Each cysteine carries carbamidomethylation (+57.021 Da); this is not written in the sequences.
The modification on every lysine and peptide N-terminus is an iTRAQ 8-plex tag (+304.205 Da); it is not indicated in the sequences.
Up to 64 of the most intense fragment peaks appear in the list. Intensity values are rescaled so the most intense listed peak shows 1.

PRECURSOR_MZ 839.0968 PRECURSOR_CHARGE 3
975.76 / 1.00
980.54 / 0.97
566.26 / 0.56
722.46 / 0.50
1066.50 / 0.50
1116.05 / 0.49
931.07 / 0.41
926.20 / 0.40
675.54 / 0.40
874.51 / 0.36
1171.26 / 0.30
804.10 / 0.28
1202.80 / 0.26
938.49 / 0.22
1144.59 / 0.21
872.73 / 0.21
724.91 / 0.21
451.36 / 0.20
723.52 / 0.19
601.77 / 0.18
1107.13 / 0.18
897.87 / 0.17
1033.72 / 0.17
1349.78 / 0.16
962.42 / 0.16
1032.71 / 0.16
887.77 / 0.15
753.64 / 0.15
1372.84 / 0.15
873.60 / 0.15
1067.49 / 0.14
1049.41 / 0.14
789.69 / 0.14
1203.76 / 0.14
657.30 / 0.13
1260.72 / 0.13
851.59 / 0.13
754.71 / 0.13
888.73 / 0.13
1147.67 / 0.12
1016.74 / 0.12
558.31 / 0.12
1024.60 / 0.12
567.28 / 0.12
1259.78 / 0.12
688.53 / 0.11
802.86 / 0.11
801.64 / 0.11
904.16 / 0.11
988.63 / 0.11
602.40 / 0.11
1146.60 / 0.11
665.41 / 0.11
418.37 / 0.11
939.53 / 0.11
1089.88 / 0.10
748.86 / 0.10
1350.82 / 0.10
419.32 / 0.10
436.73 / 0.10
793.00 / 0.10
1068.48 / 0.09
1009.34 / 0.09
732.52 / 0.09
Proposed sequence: QLAALACGLFVESEGVDFER 0.99
PTMs: only the fixed ones; Theoretical neutral mass: 2514.2731 Da; Backbone bonds with an ion: 13 of 19; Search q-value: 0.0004; Source protein: UTP20 small subunit processome component (Utp20, F1LXT3); Residues: 2389-2408
Peak annotations:
- 451.36: y3
- 566.26: y4
- 567.28: y4 M+1
- 665.41: y5
- 675.54: b10²⁺
- 688.53: b4
- 722.46: y6
- 723.52: y6 M+1
- 789.69: b12²⁺
- 801.64: b5
- 851.59: y7
- 872.73: b6
- 873.60: b6 M+1
- 897.87: b14²⁺
- 926.20: b15²⁺
- 938.49: y8
- 939.53: y8 M+1
- 975.76: b16²⁺
- 1032.71: b7
- 1171.26: b19²⁺
- 1202.80: b9
- 1203.76: b9 M+1
- 1349.78: b10
- 1350.82: b10 M+1

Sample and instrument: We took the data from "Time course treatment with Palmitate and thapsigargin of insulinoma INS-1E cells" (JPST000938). The analysed material came from Rattus rattus. Sample details: material: INS-1E insulinoma cells; strain: INS-1E. Proteins were proteolysed with trypsin. Spectra from LTQ Orbitrap Velos, fragmentation method CID. Expect fragment mass errors of up to 0.5 m/z.